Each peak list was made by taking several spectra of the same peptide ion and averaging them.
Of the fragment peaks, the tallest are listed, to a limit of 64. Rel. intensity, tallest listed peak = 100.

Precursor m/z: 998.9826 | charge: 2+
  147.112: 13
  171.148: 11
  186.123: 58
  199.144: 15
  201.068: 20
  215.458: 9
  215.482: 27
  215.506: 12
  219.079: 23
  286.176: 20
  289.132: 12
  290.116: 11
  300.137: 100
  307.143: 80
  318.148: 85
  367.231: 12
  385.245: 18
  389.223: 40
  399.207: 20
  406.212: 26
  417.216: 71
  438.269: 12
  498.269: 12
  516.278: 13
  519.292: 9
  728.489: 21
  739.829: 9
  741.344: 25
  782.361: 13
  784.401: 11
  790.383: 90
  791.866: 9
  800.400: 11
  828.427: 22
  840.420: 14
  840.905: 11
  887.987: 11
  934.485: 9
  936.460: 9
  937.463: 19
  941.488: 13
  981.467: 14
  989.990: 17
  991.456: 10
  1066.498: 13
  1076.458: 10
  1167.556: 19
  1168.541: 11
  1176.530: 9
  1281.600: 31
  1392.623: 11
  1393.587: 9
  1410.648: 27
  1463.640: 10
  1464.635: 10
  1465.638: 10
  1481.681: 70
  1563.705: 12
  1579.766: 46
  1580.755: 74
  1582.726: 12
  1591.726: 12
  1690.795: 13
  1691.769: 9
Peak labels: 147.112 [y(1)]; 307.143 [y(2)]; 406.212 [y(3)]; 519.292 [y(4)]; 800.400 [y(6)]; 937.463 [y(7)]; 1066.498 [y(8)]; 1167.556 [y(9)]; 1281.600 [y(10)]; 1410.648 [y(11)]; 1481.681 [y(12)]; 741.344 [y(12)^2]; 1580.755 [y(13)]; 840.420 [y(14)^2]; 219.079 [b(2)]; 318.148 [b(3)]; 417.216 [b(4)]; 516.278 [b(5)]; 739.829 [b(13)^2]; 1591.726 [b(14)]; 1690.795 [b(15)]; 289.132 [y(2)-H2O]; 290.116 [y(2)-NH3]; 1392.623 [y(11)-H2O]; 1393.587 [y(11)-NH3]; 1463.640 [y(12)-H2O]; 1464.635 [y(12)-NH3]; 1563.705 [y(13)-NH3]; 782.361 [y(13)-NH3^2]; 201.068 [b(2)-H2O]; 300.137 [b(3)-H2O]; 399.207 [b(4)-H2O]; 498.269 [b(5)-H2O]; 389.223 [a(4)]; 989.990 [precursor-H2O^2]; 171.148 [internal-VV-CO]; 199.144 [internal-VV]; 286.176 [internal-SVV]; 385.245 [internal-SVVV]; 1168.541 [y(9) M+1]; 1465.638 [y(12)-NH3 M+1]
Match: MSVVVAENTEHH[Oxidation]QLVC[Carbamidomethyl]K
Probability: 0.55
Other possibilities: MSVVVAENTEH[Oxidation]HQLVC[Carbamidomethyl]K, 0.40

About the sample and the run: Taxonomy: Escherichia coli. Fragmentation method: HCD.